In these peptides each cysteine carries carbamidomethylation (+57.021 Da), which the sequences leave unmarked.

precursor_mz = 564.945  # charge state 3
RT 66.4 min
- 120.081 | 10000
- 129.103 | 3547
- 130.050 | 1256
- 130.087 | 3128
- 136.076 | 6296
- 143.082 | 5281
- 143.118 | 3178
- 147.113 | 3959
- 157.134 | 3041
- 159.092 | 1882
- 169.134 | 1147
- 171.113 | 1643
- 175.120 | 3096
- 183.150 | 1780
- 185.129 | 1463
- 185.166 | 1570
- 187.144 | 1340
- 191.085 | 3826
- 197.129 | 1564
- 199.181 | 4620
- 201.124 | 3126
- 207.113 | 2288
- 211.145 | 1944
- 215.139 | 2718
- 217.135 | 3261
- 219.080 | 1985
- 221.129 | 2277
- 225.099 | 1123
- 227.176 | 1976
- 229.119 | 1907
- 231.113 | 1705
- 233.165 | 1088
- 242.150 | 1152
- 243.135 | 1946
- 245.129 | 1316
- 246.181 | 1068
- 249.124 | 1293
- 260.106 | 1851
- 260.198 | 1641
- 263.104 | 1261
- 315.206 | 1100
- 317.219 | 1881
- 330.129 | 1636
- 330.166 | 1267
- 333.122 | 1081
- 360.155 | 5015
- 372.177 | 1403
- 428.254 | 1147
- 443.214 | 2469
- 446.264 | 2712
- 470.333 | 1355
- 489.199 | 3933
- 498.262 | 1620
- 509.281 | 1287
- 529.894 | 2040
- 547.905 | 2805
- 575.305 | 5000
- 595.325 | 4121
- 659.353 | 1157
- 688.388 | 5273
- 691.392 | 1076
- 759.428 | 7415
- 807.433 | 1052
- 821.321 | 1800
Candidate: SMNPFDEIALEEAVK
Confidence in the match: confident
Alternatives: nothing close
Bonds covered: 10 of 14 | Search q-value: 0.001 | Cleavage: one end was not made by the enzyme | Stretches of unproven order: S1-M2, P4-E7
Explained peaks:
- 120.081 | 10000 <Imm-F>
- 129.103 | 3547 <y1-H2O>
- 130.050 | 1256 <?>
- 130.087 | 3128 <y1-NH3>
- 136.076 | 6296 <?>
- 143.082 | 5281 <?>
- 143.118 | 3178 <?>
- 147.113 | 3959 <y1>
- 157.134 | 3041 <?>
- 159.092 | 1882 <?>
- 169.134 | 1147 <?>
- 171.113 | 1643 <?>
- 175.120 | 3096 <?>
- 183.150 | 1780 <?>
- 185.129 | 1463 <?>
- 185.166 | 1570 <?>
- 187.144 | 1340 <?>
- 191.085 | 3826 <a2>
- 197.129 | 1564 <?>
- 199.181 | 4620 <?>
- 201.124 | 3126 <?>
- 207.113 | 2288 <?>
- 211.145 | 1944 <?>
- 215.139 | 2718 <?>
- 217.135 | 3261 <?>
- 219.080 | 1985 <b2>
- 221.129 | 2277 <?>
- 225.099 | 1123 <?>
- 227.176 | 1976 <?>
- 229.119 | 1907 <?>
- 231.113 | 1705 <?>
- 233.165 | 1088 <?>
- 242.150 | 1152 <?>
- 243.135 | 1946 <?>
- 245.129 | 1316 <?>
- 246.181 | 1068 <y2>
- 249.124 | 1293 <?>
- 260.106 | 1851 <?>
- 260.198 | 1641 <?>
- 263.104 | 1261 <?>
- 315.206 | 1100 <?>
- 317.219 | 1881 <y3>
- 330.129 | 1636 <internal EEA>
- 330.166 | 1267 <?>
- 333.122 | 1081 <b3>
- 360.155 | 5015 <internal PFD>
- 372.177 | 1403 <internal LEE>
- 428.254 | 1147 <y4-H2O>
- 443.214 | 2469 <internal ALEE>
- 446.264 | 2712 <y4>
- 470.333 | 1355 <?>
- 489.199 | 3933 <internal PFDE>
- 498.262 | 1620 <?>
- 509.281 | 1287 <?>
- 529.894 | 2040 <?>
- 547.905 | 2805 <?>
- 575.305 | 5000 <y5>
- 595.325 | 4121 <?>
- 659.353 | 1157 <?>
- 688.388 | 5273 <y6>
- 691.392 | 1076 <?>
- 759.428 | 7415 <y7>
- 807.433 | 1052 <?>
- 821.321 | 1800 <b7>

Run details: Digestion enzyme: trypsin. Fragment ions were generated by HCD.